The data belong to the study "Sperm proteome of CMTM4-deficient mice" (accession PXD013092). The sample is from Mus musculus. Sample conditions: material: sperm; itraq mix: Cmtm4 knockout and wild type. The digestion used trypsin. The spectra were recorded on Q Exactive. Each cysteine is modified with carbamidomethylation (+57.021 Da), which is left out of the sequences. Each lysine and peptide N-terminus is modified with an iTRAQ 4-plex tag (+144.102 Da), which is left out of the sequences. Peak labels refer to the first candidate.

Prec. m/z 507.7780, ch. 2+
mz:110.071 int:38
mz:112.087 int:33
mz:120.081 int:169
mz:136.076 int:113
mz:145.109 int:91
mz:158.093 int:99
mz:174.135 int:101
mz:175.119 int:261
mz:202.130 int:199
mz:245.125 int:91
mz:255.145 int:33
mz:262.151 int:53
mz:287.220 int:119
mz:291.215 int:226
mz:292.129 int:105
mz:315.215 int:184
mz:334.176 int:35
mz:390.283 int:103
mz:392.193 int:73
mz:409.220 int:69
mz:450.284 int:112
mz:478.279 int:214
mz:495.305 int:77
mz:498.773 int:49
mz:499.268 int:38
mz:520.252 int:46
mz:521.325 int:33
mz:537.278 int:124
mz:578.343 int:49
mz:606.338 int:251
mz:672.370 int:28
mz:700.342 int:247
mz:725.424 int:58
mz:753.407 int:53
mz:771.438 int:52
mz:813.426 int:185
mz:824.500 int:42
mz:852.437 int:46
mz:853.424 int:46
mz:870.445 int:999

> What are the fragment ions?
ion	m/z
y1+ +R	175.119
y2+ +S	262.151
y3+ +F	409.220
y4+ +Q	537.278
y5+ +Y	700.342
y6+ +L	813.426
b1+ +G	202.130
b2+ +L	315.215
b3+ +Y	478.279
b4+ +Q	606.338
b5+ +F	753.407
y1-NH3+	158.093
y2-NH3+	245.125
y3-NH3+	392.193
y4-NH3+	520.252
a1+	174.135
a2+	287.220
a3+	450.284
a4+	578.343
p-H2O++	498.773
p-NH3++	499.268
int. YQ	292.129
immonium R-NH3	112.087
immonium F	120.081
immonium Y	136.076
cleaved tag	145.109

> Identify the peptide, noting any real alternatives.
GLYQFSR, probability 99%

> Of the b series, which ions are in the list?
b1, b2, b3, b4 and b5.

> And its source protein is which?
Coiled-coil domain-containing protein 136 (Ccdc136, Q3TVA9), residues 484 to 490.

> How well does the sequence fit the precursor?
Theoretical m/z 507.7781; mass error -0.2 ppm.

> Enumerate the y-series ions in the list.
y1, y2, y3, y4, y5 and y6.